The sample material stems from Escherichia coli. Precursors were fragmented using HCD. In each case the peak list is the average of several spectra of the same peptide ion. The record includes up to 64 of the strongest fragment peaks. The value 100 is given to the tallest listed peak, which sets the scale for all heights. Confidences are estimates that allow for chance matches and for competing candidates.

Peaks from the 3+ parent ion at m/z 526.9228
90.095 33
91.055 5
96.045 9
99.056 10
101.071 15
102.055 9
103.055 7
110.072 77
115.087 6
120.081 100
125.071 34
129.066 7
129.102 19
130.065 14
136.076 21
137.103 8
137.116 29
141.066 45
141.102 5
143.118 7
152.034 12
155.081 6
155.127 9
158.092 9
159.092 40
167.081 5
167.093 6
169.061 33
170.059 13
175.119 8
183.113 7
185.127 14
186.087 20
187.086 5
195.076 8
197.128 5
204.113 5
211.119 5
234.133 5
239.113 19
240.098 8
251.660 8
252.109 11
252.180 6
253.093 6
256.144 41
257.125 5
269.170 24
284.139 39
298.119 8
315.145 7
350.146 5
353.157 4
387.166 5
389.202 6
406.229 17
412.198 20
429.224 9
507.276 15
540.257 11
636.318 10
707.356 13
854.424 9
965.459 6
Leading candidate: ANPWQQFAETHNK[Label:13C(6)15N(2)], near certain
Formula: C64[13C]6H99N19[15N]2O21 | Source protein: Small ribosomal subunit protein bS1 (rpsA, P0AG67) | Residues: 351-363 | Order not fixed by the main ion series: A1-N2, P3-Q6
Labelled peaks: y1 155.127 | y2 269.170 | y3 406.229 | y4 507.276 | y5 636.318 | y6 707.356 | y7 854.424 | b2 186.087 | y1-H2O 137.116 | y3-NH3 389.202 | y8-NH3 965.459 | b2-NH3 169.061 | a2 158.092 | internal THN 353.157 | internal PWQ 412.198 | internal PWQQ 540.257 | Q immonium 101.071 | E immonium 102.055 | H immonium 110.072 | F immonium 120.081 | W immonium 159.092